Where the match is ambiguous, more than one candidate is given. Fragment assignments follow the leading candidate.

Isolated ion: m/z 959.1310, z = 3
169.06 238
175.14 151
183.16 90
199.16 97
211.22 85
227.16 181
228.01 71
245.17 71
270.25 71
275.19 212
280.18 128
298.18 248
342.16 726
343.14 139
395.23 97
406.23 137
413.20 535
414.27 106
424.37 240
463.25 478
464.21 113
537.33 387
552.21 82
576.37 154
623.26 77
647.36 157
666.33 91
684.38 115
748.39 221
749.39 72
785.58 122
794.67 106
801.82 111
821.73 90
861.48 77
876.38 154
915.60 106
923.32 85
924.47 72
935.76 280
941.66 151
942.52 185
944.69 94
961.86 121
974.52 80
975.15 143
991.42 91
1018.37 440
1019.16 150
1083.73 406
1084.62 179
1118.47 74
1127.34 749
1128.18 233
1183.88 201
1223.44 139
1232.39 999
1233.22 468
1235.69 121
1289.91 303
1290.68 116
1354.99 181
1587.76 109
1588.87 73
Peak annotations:
| m/z | ion |
|---|---|
| 275.19 | y3 |
| 406.23 | y4 |
| 463.25 | y5 |
| 576.37 | y6 |
| 647.36 | y7 |
| 748.39 | y8 |
| 861.48 | y9 |
| 1235.69 | y12 |
| 1587.76 | y16 |
| 794.67 | y16²⁺ |
| 923.32 | y18²⁺ |
| 974.52 | y19²⁺ |
| 1018.37 | y20²⁺ |
| 1083.73 | y21²⁺ |
| 1127.34 | y22²⁺ |
| 1183.88 | y23²⁺ |
| 1232.39 | y24²⁺ |
| 821.73 | y24³⁺ |
| 1289.91 | y25²⁺ |
| 935.76 | y27³⁺ |
| 169.06 | b2 |
| 298.18 | b3 |
| 413.20 | b4 |
| 623.26 | b6 |
| 280.18 | b3-H2O |
| 395.23 | b4-H2O |
| 270.25 | a3 |
| 785.58 | b15²⁺ or y16-H2O²⁺ |
| 414.27 | b4 13C |
| 464.21 | y5 13C |
| 749.39 | y8 13C |
| 1588.87 | y16 13C |
Putative peptide: APEDPLSMSCTRPPSAPNYLTAIGMGAK
Reliability: 0.99
Modified residues: none
Theoretical neutral mass: 2874.3714 Da
Precursor error: -0.1 ppm
Share of listed intensity explained: 58%
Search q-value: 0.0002
Protein: Ephrin type-A receptor 2 (Epha2, Q03145)
Position in protein: 317-344
Protein's organism: Mus musculus
Residues the ladder does not order: T11-R12, P13-A16, P17-Y19, G26-K28

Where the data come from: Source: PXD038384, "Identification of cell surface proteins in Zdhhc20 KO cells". Sample origin: Mus musculus. Sample conditions: material: pancreatic cancer cells; genotype: wild type (parental); extract: cell surface biotinylation enrichment. Proteolytic enzyme: trypsin. These are HCD spectra acquired on Orbitrap Fusion Lumos. Fragments were measured at unit resolution, so match them within 0.5 m/z.